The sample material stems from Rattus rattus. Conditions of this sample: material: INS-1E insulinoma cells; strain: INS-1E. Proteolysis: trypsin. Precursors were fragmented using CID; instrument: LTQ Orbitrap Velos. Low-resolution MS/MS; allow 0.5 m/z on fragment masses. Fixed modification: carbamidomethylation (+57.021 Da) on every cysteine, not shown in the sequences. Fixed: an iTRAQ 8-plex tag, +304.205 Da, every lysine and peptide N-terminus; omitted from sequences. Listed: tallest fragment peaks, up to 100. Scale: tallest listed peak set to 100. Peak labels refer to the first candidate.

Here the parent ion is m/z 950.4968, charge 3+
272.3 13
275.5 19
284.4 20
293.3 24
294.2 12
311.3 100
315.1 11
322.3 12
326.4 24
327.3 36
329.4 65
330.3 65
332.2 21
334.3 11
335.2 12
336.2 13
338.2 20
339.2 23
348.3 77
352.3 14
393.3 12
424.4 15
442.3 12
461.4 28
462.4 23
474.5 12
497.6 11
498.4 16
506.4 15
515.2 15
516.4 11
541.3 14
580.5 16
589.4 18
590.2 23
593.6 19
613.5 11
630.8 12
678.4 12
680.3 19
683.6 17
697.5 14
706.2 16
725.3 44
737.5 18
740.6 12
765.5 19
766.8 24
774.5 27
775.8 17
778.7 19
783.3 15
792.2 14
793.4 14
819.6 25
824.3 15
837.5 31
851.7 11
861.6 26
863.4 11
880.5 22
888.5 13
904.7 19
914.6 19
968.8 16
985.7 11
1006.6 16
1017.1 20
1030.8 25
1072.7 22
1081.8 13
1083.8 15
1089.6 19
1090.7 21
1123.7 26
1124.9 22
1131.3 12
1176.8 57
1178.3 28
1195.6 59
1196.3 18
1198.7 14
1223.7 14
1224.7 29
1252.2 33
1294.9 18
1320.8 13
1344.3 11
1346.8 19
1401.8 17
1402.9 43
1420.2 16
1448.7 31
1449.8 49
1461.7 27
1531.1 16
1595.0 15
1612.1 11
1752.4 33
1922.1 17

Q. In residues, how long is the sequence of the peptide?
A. It contains 19 residues.

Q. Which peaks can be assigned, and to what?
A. 348.3 = y(3), 461.4 = y(4), 589.4 = y(5), 725.3 = b(6)++, 737.5 = b(1), 837.5 = b(8)++, 1072.7 = b(13)-H2O++ or y(10)-NH3, 1081.8 = b(13)++, 1089.6 = y(10), 1131.3 = b(14)++, 1176.8 = y(11), 1195.6 = b(15)++, 1320.8 = b(5), 1401.8 = y(13), 1448.7 = b(6)

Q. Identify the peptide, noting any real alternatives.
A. KYEYQQPQSQADSVQLSLE (99%)

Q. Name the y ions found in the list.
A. y3, y4, y5, y10, y11 and y13.